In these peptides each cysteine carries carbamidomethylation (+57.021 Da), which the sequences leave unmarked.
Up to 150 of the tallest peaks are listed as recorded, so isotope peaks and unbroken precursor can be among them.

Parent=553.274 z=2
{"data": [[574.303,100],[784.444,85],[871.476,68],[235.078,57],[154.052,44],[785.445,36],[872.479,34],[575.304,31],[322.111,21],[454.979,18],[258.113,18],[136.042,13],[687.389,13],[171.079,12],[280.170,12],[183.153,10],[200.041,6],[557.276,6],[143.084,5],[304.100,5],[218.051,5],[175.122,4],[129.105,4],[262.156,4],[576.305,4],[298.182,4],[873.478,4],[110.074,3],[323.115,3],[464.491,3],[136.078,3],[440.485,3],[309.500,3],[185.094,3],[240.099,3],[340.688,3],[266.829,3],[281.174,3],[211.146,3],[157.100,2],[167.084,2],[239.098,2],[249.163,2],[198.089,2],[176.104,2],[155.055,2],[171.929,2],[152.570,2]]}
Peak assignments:
157.100  int. SP-CO
167.084  int. SP-H2O
171.079  b2-CH4SO
175.122  y1
183.153  int. PL-CO
185.094  int. SP
211.146  int. PL
235.078  b2
258.113  b3-CH4SO
262.156  y2
280.170  int. SPL-H2O
281.174  int. SPL-H2O isotope
298.182  int. SPL
304.100  b3-H2O
322.111  b3
323.115  b3 isotope
557.276  y5-NH3
574.303  y5
575.304  y5 isotope
576.305  y5 2nd isotope
687.389  y6
784.444  y7
785.445  y7 isotope
871.476  y8
872.479  y8 isotope
873.478  y8 2nd isotope
Top candidate: SM[Oxidation]SPLPSQSR - confident
Modifications: oxidation on M2; Calculated mass: 1104.5234 Da; Backbone bonds with an ion: 6 of 9; Protein's organism: Homo sapiens; Measured neutral mass: 1104.533 Da

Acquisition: Sample source (organism): Homo sapiens. Fragmentation mode: HCD.